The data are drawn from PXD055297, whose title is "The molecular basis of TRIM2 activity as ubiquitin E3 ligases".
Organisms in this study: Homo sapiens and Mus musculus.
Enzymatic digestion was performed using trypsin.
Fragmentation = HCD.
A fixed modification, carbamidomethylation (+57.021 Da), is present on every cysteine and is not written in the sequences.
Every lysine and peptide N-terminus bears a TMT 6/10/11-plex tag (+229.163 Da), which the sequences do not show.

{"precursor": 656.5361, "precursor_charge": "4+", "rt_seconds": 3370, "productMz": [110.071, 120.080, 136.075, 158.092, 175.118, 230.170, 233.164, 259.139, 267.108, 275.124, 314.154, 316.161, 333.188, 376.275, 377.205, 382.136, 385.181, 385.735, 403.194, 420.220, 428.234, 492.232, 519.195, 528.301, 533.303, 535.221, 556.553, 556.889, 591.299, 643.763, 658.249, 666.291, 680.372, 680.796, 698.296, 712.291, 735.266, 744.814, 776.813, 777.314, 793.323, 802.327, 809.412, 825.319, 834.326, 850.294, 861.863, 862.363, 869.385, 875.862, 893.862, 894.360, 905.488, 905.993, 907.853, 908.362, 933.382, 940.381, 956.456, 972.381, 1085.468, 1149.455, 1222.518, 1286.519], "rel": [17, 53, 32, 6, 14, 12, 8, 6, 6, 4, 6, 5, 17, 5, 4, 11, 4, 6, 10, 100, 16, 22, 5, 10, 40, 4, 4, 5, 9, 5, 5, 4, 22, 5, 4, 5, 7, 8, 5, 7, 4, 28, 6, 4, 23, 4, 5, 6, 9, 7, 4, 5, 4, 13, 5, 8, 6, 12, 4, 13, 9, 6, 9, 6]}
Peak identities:
- y1, 175.118
- y3, 333.188
- y4, 420.220
- y5, 533.303
- y6, 680.372
- y7, 809.412
- b1, 377.205
- b2, 492.232
- b5, 933.382
- b7, 1149.455
- b8, 1286.519
- b8++, 643.763
- b9++, 712.291
- b10++, 776.813
- b11++, 834.326
- b11+++, 556.553
- b12++, 907.853
- b13++, 972.381
- y1-NH3, 158.092
- y2-NH3, 259.139
- y3-NH3, 316.161
- y4-NH3, 403.194
- b2-CH4SO, 428.234
- b3-CH4SO, 591.299
- b5-CH4SO, 869.385
- b7-CH4SO, 1085.468
- b8-CH4SO, 1222.518
- b11-H2O++, 825.319
- internal EH, 267.108
- internal HH, 275.124
- internal HED, 382.136
- internal HHED, 519.195
- imm H, 110.071
- imm F, 120.080
- imm Y, 136.075
- cleaved tag, 230.170
- b11+++ M+1, 556.889
- b10++ M+1, 777.314
- b12++ M+1, 908.362
Best match: M(ox)DYYDSEHHEDFEFISGTR [99%]
PTMs: oxidation on M1
Molecular formula: C112[13C]4H160N27[15N]O40S
Calculated monoisotopic mass: 2622.1172 Da
Precursor mass error: -0.7 ppm
Explained intensity: 76%
Bond coverage: 14 of 18
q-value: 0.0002
Precursor neutral mass: 2622.115 Da
Order not fixed by the main ion series: Y3-D5, S6-E7, G17-T18